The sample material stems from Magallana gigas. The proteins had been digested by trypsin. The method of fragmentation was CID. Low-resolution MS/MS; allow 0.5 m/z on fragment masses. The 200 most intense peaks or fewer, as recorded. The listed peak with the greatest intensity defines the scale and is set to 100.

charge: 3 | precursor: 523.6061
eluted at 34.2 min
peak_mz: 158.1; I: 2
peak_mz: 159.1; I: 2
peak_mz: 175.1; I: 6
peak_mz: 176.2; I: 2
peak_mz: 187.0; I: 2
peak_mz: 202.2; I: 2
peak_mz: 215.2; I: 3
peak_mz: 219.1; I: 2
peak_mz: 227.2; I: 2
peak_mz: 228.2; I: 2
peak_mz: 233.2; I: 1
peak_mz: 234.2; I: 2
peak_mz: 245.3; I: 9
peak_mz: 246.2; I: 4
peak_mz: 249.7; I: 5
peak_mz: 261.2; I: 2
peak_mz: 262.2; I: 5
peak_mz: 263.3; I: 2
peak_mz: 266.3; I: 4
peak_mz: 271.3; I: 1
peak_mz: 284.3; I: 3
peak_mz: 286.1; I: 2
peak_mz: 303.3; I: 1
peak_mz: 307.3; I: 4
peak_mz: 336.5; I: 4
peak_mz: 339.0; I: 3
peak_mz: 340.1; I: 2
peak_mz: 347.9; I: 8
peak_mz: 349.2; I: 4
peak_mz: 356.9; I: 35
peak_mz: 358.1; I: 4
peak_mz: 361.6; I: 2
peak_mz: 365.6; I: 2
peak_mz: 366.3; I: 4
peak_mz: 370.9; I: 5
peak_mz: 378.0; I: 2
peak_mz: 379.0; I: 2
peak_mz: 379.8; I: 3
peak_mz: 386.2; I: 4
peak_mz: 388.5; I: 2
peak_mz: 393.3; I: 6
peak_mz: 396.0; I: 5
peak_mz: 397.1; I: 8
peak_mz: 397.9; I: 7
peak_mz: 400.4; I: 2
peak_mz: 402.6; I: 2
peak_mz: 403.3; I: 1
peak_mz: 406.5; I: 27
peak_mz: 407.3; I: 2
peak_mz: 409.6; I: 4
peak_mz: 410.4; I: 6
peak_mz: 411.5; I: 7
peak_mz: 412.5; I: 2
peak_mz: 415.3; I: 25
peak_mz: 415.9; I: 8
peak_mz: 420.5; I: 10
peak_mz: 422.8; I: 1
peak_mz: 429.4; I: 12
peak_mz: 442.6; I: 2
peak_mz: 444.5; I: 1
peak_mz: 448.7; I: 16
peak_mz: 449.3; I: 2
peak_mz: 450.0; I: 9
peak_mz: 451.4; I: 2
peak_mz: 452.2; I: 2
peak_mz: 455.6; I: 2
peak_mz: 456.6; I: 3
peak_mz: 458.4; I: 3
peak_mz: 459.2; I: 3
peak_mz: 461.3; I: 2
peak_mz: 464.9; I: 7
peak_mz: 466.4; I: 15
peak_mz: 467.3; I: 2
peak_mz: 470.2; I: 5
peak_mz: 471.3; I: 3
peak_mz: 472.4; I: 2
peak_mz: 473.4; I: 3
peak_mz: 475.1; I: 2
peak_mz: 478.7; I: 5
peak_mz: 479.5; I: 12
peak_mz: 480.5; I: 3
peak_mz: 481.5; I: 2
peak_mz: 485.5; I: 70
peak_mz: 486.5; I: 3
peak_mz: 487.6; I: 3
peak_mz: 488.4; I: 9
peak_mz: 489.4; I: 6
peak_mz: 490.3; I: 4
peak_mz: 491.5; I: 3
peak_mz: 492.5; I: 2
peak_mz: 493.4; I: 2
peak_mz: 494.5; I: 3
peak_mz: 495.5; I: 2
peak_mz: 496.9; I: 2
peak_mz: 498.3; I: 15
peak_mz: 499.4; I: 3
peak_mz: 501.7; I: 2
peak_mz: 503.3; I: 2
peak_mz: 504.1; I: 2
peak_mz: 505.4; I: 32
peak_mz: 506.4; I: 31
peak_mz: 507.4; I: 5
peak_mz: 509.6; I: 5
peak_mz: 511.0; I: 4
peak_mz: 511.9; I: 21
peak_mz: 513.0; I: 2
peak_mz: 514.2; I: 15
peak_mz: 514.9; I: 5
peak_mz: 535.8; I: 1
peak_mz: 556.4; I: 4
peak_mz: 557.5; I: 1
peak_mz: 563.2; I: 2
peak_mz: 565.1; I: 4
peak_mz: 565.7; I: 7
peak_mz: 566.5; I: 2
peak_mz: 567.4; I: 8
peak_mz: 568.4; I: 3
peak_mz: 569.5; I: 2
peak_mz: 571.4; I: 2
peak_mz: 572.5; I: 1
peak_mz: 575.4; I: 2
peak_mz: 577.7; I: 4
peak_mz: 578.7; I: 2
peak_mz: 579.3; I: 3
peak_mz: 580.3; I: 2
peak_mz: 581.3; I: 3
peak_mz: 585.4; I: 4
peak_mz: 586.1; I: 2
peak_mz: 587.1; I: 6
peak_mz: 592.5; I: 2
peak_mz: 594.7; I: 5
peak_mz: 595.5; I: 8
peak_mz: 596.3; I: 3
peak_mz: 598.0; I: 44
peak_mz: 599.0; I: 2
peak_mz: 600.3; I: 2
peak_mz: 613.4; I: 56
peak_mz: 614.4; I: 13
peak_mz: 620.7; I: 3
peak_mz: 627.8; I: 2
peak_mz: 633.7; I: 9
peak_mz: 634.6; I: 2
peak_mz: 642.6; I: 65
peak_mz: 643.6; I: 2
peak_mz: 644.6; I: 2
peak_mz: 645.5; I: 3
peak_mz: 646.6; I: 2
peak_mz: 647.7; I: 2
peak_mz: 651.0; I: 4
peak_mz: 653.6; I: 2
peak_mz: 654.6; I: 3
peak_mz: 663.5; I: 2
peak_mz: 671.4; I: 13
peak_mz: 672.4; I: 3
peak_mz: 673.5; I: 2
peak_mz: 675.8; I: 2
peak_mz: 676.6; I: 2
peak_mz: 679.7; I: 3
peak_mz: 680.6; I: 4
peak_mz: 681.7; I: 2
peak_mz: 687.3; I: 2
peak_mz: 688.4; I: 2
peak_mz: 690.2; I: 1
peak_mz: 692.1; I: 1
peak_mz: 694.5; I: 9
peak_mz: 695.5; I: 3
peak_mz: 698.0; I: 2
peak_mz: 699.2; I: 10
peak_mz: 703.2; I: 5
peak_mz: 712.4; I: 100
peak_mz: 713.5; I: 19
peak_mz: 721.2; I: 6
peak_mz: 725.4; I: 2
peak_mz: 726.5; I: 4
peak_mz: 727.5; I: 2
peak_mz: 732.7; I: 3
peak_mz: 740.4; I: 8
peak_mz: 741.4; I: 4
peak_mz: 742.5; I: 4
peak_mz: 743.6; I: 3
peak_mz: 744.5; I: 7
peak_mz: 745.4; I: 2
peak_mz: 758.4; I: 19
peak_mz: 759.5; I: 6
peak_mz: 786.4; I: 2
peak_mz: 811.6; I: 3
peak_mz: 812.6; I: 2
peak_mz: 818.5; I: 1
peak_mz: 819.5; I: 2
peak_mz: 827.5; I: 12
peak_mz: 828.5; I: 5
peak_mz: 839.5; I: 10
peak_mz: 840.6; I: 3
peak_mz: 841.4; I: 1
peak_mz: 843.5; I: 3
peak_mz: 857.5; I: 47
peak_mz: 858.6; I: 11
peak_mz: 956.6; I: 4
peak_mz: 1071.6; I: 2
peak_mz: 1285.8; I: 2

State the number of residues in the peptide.
It contains 14 residues.

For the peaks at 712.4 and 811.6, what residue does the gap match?
The gap is 99.2, which matches valine (V), residue mass 99.1.

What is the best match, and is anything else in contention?
  DGINRDSVVDTIHK, probability 0.99

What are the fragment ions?
y2 = 284.3, y6²⁺ = 356.9, y7²⁺ = 406.5, b8-H2O²⁺ = 420.5, b8²⁺ = 429.4, y8²⁺ = 450.0, y12³⁺ = 466.4, y13³⁺ = 485.5, y4 = 498.3, y4 iso1 = 499.4, b5 = 556.4, b5 iso1 = 557.5, y5 = 613.4, y5 iso1 = 614.4, y11²⁺ = 642.6, b6 = 671.4, b6 iso1 = 672.4, y6-H2O = 694.5, y12²⁺ = 699.2, y6 = 712.4, y6 iso1 = 713.5, b7-H2O = 740.4, b7-H2O iso1 = 741.4, b7 = 758.4, b7 iso1 = 759.5, y7 = 811.6, y7 iso1 = 812.6, b8-H2O = 839.5, b8-H2O iso1 = 840.6, b8 = 857.5, b8 iso1 = 858.6, b9 = 956.6

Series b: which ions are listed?
b5, b6, b7, b8 and b9.

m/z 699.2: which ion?
The peak at m/z 699.2 belongs to y12²⁺, i.e. the last 12 residues (INRDSVVDTIHK), charge 2+.